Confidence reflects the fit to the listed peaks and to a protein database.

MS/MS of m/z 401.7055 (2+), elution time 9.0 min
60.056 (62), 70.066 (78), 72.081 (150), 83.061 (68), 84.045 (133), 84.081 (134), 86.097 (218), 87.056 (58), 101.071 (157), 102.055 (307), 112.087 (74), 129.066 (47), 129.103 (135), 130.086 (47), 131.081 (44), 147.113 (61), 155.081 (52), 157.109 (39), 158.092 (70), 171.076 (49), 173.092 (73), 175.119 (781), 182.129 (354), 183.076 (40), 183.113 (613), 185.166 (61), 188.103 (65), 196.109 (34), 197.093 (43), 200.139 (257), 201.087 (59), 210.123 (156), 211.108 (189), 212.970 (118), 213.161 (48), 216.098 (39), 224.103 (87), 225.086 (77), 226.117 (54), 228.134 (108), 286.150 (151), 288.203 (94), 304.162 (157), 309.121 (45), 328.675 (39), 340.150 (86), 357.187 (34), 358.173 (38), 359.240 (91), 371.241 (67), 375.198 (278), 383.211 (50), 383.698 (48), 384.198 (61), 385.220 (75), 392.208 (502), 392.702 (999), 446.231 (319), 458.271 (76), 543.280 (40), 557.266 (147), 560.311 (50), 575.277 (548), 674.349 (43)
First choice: QVEAAER 0.99
Modifications: none
Theoretical neutral mass: 801.3981 Da
Error: -2.0 ppm
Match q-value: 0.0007
Species: Bos taurus
Peaks accounted for:
72.081,immonium V
84.045,immonium E-H2O
101.071,a1
102.055,immonium E
112.087,immonium R-NH3
157.109,y1-H2O
158.092,y1-NH3
173.092,int. EA-CO
175.119,y1
183.076,int. EA-H2O
200.139,a2
201.087,int. EA
210.123,b2-H2O
211.108,b2-NH3
228.134,b2
286.150,y2-H2O
304.162,y2
328.675,y6-H2O 2+
340.150,b3-NH3
357.187,y3-H2O
358.173,y3-NH3
375.198,y3
392.702,prec-H2O 2+
446.231,y4
557.266,y5-H2O
575.277,y5
674.349,y6

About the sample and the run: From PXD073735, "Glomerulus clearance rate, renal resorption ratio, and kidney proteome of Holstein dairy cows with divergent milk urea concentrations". Sample: Bos taurus. Digestion protease: trypsin. Which instrument? Q Exactive HF.